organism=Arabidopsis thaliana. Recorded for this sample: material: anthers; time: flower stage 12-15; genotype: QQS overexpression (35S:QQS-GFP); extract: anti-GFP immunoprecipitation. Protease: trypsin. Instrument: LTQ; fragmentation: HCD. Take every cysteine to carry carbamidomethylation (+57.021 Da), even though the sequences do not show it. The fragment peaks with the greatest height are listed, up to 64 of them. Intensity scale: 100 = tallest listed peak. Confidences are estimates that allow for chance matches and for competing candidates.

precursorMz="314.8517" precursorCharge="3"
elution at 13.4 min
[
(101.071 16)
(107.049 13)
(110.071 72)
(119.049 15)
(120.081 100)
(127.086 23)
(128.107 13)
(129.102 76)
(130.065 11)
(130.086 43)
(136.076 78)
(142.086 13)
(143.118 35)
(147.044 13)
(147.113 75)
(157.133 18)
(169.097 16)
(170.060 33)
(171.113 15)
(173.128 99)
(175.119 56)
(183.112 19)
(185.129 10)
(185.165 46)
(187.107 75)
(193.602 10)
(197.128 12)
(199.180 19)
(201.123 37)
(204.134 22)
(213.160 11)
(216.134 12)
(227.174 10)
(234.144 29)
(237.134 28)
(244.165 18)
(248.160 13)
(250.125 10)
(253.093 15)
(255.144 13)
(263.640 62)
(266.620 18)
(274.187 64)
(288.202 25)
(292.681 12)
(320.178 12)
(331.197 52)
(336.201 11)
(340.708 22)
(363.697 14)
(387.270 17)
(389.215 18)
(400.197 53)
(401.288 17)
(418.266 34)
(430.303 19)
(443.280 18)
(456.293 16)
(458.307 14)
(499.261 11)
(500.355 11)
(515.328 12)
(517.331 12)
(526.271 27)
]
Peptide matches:
1. YVHVIPSK 99%
PTMs: none; Theoretical neutral mass: 941.5335 Da; Error: -0.2 ppm; Bonds covered: 6 of 7; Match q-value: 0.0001; Measured neutral mass: 941.533 Da; Residues whose order the peaks leave open: Y1-V2
Labelled peaks:
| m/z | ion |
|---|---|
| 110.071 | imm(H) |
| 129.102 | y1-H2O |
| 130.086 | y1-NH3 |
| 136.076 | imm(Y) |
| 147.113 | y1 |
| 216.134 | y2-H2O |
| 234.144 | y2 |
| 331.197 | y3 |
| 336.201 | internal-VHV |
| 340.708 | y6++ |
| 400.197 | b3 |
| 499.261 | b4 |